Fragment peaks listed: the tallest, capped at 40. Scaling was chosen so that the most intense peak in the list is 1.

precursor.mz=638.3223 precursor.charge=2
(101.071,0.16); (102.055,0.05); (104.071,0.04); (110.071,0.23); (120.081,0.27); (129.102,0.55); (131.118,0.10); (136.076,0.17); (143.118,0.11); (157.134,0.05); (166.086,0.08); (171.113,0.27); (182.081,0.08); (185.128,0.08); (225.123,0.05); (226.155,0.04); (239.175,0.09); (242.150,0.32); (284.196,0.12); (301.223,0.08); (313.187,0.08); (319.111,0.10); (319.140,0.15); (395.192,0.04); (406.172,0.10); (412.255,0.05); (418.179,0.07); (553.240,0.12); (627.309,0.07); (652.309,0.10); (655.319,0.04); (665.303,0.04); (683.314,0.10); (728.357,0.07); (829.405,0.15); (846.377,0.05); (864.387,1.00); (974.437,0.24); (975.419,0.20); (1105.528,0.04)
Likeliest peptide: VAIQPDVFSHY (prob. 99%)
Modified residues: none
Elemental formula: C60H86N14O17
Calculated mass: 1274.6295 Da
Mass error: +0.4 ppm
Share of listed intensity explained: 71%
Cleavages seen: 8 of 10
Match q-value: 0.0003
From protein: Zinc finger protein 267 (ZNF267, Q14586)
Taxon: Homo sapiens
Neutral mass: 1274.630 Da
Assignments:
Q immonium: 101.071
H immonium: 110.071
F immonium: 120.081
Y immonium: 136.076
a2: 143.118
internal-AI-CO: 157.134
b2: 171.113
y1: 182.081
internal-AI: 185.128
internal-IQ: 242.150
b3: 284.196
internal-AIQ: 313.187
y2: 319.140
y3: 406.172
b4: 412.255
y4: 553.240
y5: 652.309
internal-PDVFSH: 683.314
y7-H2O: 846.377
y7: 864.387
y8-H2O: 974.437
y8-NH3: 975.419
y9: 1105.528

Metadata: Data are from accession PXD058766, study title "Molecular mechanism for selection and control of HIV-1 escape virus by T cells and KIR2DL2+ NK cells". Organisms in this study: Homo sapiens and Human immunodeficiency virus 1. The spectra come from peptides that were not subjected to protease digestion. The mass spectrometer was Q Exactive HF.